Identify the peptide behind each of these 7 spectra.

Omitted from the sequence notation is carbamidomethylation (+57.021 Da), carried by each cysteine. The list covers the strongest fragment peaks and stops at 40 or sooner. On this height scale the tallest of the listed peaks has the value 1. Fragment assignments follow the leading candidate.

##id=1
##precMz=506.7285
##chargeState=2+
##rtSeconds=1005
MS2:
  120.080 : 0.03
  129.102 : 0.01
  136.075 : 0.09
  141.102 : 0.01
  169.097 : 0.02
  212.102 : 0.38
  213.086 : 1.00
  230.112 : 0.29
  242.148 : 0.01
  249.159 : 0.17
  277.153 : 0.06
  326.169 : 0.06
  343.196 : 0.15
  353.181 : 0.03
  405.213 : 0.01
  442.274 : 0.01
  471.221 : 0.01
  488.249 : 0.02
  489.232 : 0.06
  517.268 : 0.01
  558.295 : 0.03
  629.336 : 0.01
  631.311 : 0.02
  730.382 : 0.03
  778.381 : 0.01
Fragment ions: 517.268 y5 | 631.311 y6 | 778.381 y7 | 120.080 immonium F
Assignment: M(+15.99)SFNGVEGR
Conf.: 90%
Modifications: oxidation on M1; Formula: C41H65N13O15S; Calculated monoisotopic mass: 1011.4444 Da; Precursor mass error: -1.9 ppm; Bond coverage: 3 of 8

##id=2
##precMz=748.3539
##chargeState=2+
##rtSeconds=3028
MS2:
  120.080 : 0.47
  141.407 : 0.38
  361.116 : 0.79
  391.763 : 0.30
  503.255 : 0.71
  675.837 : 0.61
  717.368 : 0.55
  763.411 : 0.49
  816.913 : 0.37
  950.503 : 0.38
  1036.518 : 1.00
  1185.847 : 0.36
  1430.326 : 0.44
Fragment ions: 503.255 y5 | 763.411 y7 | 1036.518 y9 | 361.116 b3 | 120.080 immonium F
Assignment: CAEVSWFLPSSGR
Conf.: 90%
Modifications: only the fixed ones; Formula: C66H98N18O20S; Calculated monoisotopic mass: 1494.6925 Da; Precursor mass error: +0.5 ppm; Bond coverage: 4 of 12

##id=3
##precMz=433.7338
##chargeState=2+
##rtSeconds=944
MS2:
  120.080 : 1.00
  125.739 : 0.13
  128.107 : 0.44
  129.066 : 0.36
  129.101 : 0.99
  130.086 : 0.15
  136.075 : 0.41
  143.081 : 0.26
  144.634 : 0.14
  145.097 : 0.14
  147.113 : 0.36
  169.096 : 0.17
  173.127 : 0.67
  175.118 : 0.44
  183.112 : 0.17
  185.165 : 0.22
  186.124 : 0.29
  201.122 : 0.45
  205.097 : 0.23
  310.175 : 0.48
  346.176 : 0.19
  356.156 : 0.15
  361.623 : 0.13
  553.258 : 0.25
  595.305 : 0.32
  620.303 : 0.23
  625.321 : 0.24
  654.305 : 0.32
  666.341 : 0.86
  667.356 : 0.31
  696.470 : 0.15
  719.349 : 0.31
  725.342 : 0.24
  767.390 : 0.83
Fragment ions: 147.113 y1 | 310.175 y2 | 595.305 y5 | 666.341 y6 | 767.390 y7 | 201.122 b2 | 129.101 y1-H2O | 130.086 y1-NH3 | 183.112 b2-H2O | 173.127 a2 | 136.075 immonium Y
Assignment: VTAGEVYK
Conf.: 99%
Modifications: none; Formula: C39H63N9O13; Calculated monoisotopic mass: 865.4545 Da; Precursor mass error: -1.7 ppm; Bond coverage: 5 of 7

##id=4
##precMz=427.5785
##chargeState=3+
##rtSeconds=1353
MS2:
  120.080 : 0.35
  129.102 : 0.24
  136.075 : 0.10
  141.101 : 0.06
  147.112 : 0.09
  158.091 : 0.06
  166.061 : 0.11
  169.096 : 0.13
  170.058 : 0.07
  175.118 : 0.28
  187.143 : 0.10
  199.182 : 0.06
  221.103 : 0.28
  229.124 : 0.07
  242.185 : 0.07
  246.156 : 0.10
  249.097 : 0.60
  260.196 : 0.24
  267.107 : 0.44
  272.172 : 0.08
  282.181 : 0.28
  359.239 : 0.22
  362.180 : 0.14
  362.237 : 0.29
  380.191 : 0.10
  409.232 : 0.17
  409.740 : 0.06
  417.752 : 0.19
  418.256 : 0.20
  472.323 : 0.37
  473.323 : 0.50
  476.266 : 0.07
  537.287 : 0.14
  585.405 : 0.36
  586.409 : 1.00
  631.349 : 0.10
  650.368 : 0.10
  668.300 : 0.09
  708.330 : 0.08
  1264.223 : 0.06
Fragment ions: 175.118 y1 | 272.172 y2 | 409.232 y3 | 537.287 y4 | 650.368 y5 | 631.349 b6 | 158.091 y1-NH3 | 120.080 immonium F
Assignment: KFGANILQHPR
Conf.: 99%
Modifications: none; Formula: C58H93N19O14; Calculated monoisotopic mass: 1279.7149 Da; Precursor mass error: -1.0 ppm; Bond coverage: 5 of 10

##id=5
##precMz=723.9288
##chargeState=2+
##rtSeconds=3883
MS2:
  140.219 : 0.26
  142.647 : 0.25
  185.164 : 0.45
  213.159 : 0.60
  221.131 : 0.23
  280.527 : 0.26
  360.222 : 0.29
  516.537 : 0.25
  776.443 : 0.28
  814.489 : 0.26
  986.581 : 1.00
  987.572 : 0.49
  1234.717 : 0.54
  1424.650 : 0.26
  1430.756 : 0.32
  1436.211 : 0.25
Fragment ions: 776.443 y7 | 986.581 y9 | 1234.717 y11 | 213.159 b2 | 360.222 b3 | 185.164 a2
Assignment: IVFTPLLGLNGFR
Conf.: 90%
Modifications: none; Formula: C70H111N17O16; Calculated monoisotopic mass: 1445.8395 Da; Precursor mass error: +2.5 ppm; Bond coverage: 4 of 12

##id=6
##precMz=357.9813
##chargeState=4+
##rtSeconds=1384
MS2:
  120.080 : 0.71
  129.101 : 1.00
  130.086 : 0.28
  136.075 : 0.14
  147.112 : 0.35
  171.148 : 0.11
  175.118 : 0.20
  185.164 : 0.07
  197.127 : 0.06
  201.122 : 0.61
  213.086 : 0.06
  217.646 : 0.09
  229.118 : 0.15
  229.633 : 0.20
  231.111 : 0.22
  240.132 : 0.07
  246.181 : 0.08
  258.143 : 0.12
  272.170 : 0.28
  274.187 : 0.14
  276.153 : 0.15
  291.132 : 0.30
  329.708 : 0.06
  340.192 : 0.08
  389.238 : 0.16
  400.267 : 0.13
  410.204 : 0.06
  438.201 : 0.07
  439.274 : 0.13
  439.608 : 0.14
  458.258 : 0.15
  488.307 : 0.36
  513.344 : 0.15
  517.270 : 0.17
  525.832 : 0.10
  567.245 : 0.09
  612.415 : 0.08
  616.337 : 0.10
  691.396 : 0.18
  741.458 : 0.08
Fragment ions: 175.118 y1 | 272.170 y2 | 400.267 y3 | 513.344 y4 | 612.415 y5 | 741.458 y6 | 525.832 y9(2+) | 439.274 y11(3+) | 329.708 y11(4+) | 439.608 y11(3+) 13C
Assignment: LHKPVLEVIKPR
Conf.: 90%
Modifications: none; Formula: C67H117N19O15; Calculated monoisotopic mass: 1427.8977 Da; Precursor mass error: -1.1 ppm; Bond coverage: 8 of 11

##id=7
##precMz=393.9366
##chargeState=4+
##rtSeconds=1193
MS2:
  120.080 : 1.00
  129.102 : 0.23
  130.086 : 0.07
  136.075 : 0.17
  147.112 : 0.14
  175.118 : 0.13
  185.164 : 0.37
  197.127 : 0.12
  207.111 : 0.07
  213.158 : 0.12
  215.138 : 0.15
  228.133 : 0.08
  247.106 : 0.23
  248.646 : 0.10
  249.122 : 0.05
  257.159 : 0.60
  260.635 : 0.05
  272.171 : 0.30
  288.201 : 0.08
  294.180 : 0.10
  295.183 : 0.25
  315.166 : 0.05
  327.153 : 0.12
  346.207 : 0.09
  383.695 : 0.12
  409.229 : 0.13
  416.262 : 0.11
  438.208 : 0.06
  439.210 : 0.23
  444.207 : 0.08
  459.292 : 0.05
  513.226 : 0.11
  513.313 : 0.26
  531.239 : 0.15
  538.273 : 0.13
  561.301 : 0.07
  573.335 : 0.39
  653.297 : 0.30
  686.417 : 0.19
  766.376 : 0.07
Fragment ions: 175.118 y1 | 272.171 y2 | 409.229 y3 | 538.273 y4 | 653.297 y5 | 327.153 y5(2+) | 766.376 y6 | 383.695 y6(2+) | 315.166 b3 | 444.207 b4 | 531.239 b5 | 260.635 y4-H2O(2+) | 439.210 y7-H2O(2+) | 513.226 b5-H2O | 120.080 immonium F
Assignment: KGEESFEIDEHPR
Conf.: 99%
Modifications: none; Formula: C67H101N19O25; Calculated monoisotopic mass: 1571.7216 Da; Precursor mass error: -2.7 ppm; Bond coverage: 9 of 12

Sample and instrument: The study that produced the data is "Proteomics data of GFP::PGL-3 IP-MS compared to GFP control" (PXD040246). The analysed material came from Caenorhabditis elegans. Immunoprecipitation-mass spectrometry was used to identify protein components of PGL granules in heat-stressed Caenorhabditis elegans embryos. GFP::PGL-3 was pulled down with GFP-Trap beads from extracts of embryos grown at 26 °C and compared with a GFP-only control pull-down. The sample: material: embryos; treatment: heat stress (26 °C); extract: GFP-Trap immunoprecipitation. The proteins were cleaved with trypsin. Instrument: Orbitrap Exploris 480, HCD.